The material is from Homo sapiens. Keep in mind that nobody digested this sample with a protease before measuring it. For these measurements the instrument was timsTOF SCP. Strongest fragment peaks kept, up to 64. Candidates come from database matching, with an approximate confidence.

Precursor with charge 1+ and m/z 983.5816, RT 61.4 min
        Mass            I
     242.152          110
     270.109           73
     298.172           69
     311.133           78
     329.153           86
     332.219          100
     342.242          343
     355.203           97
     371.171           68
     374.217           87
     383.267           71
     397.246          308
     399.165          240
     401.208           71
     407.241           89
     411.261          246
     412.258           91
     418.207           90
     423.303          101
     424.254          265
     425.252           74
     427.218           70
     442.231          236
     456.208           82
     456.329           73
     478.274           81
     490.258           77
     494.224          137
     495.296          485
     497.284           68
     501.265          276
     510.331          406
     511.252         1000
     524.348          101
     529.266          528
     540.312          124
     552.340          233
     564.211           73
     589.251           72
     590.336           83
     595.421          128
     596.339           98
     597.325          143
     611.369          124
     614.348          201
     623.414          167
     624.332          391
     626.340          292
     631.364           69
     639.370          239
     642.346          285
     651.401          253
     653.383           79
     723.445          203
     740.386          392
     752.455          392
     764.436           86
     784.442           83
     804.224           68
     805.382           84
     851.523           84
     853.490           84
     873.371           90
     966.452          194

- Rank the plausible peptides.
  IQAESIPLI (confidence 0.99)

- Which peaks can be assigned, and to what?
  511.252 -> b5-H2O+ | 529.266 -> b5+ | 342.242 -> y3+ | 642.346 -> b6+ | 501.265 -> a5+ | 442.231 -> b4+ | 614.348 -> a6+ | 242.152 -> b2+ | 524.348 -> y5-H2O+ | 329.153 -> internal QAE | 311.133 -> internal QAE-H2O | 401.208 -> internal AESI | 427.218 -> internal ESIP
Probably co-isolated: LSPLVLEVD, charge 1, m/z 984.57; its peaks: 411.261 -> b4+ | 510.331 -> b5+ | 623.414 -> b6+ | 752.455 -> b7+ | 784.442 -> y7+ | 851.523 -> b8+